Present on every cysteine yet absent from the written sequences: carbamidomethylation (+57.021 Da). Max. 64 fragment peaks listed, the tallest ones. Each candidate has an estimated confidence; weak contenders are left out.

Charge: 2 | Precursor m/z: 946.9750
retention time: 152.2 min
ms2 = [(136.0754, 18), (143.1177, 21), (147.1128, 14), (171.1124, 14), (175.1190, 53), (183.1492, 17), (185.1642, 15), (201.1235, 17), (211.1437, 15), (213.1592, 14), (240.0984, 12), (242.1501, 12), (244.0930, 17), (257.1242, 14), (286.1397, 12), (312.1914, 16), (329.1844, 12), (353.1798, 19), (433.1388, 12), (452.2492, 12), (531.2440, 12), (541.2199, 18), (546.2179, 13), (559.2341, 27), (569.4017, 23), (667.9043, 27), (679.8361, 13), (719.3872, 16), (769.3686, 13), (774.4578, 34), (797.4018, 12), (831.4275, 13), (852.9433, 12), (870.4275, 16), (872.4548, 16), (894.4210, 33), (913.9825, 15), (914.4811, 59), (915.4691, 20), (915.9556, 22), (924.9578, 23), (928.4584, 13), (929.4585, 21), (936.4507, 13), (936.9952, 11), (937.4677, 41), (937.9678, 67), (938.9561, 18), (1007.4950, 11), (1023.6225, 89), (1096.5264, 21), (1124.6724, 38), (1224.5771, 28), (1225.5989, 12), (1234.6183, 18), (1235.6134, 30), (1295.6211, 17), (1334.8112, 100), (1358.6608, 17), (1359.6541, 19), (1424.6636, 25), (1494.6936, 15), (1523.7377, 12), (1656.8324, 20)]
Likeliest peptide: QQLVEAGAGGELSDYSLR (very likely)
Elemental formula: C80H129N23O30; Error: +4.2 ppm; Matched intensity: 22%; Cleavages seen: 7 of 17; Specificity: one end was not made by the enzyme
Labelled peaks: y1 (175.1190), y10 (1096.5264), y12 (1224.5771), y13 (1295.6211), y14 (1424.6636), y15 (1523.7377), b2 (257.1242), b2-NH3 (240.0984), b3-NH3 (353.1798), b4-NH3 (452.2492), precursor-H2O++ (937.9678), internal GGE (244.0930), imm Y (136.0754)

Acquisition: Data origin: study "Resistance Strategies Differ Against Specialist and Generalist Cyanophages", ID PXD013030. Experimental condition: organism: Synechococcus; treatment: cyanophage infection. Proteins were cut into peptides with trypsin. Recorded with HCD fragmentation (instrument: Q Exactive).